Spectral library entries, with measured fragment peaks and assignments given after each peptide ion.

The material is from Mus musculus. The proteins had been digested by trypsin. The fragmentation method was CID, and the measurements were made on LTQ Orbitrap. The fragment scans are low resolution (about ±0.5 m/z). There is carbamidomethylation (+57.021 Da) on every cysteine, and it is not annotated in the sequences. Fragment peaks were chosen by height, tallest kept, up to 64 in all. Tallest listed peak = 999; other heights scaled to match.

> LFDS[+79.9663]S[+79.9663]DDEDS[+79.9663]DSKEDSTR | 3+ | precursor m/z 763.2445
```text
260.93,10
363.12,19
376.05,21 b3
411.86,21 y7++
469.16,10
552.82,23 y9++
561.63,85 y10-H3PO4++
582.78,19
607.21,10
608.36,11
611.73,22
616.66,16
634.54,13
659.41,18
665.68,57
676.32,17
691.99,77
693.12,28
698.09,405
699.38,19
701.42,11
703.26,41
704.25,14
705.35,31
712.38,19
713.75,28
714.81,26
724.71,202 b11-H2O++
725.75,11
730.73,999 p-H3PO4+++
732.15,50
732.85,26
742.79,11
751.40,59
789.73,34 y13++
801.31,32
809.85,13
822.27,55 y7
823.24,15 y7 isotope
824.65,44
841.43,26 b13++
844.18,12
850.14,47
850.80,28
867.40,22
868.21,12
894.76,34
907.31,20
914.00,15
915.39,10
916.40,165
940.74,10
947.30,18
956.59,57
965.45,144 y16-H3PO4++
971.17,25 b8-H3PO4
993.11,11
1014.26,45 y16++
1015.17,12
1044.34,16
1088.21,16
```
Est. probability: 90%